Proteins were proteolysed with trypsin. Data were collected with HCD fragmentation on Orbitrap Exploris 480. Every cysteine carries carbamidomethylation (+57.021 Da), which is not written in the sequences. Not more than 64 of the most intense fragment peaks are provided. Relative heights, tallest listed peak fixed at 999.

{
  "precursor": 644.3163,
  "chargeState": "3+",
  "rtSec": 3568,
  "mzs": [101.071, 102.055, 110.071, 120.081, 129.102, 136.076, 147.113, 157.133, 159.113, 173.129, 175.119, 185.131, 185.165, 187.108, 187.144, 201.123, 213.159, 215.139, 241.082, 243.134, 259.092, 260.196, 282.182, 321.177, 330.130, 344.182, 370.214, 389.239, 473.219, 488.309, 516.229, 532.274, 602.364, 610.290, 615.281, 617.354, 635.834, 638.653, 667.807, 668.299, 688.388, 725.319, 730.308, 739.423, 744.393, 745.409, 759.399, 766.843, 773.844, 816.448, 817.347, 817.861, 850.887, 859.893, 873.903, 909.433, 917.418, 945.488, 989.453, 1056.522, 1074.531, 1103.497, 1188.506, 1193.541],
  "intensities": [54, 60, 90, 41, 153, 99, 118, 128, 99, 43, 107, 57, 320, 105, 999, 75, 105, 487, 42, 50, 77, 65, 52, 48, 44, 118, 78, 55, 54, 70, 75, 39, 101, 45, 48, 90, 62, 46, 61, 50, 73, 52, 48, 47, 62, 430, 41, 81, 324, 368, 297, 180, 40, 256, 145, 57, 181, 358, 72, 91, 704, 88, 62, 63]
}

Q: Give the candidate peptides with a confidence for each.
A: {"IVSVTDKDTELDMYSSK": 0.99}

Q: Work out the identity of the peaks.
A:
  102.06 immonium E
  129.10 y1-H2O
  136.08 immonium Y
  147.11 y1
  185.17 a2
  213.16 b2
  282.18 b3-H2O
  321.18 y3
  615.28 y5
  730.31 y6
  766.84 y13(2+)
  850.89 y15-H2O(2+)
  859.89 y15(2+)
  909.43 y16(2+)
  1188.51 y10
Probable co-eluting peptide: TLEEAGAEVELK, 2+, precursor 644.83. Ions: b2 215.14, y2 260.20, b3 344.18, y3 389.24, y4 488.31, y5 617.35, y6 688.39, y7 745.41, y8 816.45, y9 945.49, y10 1074.53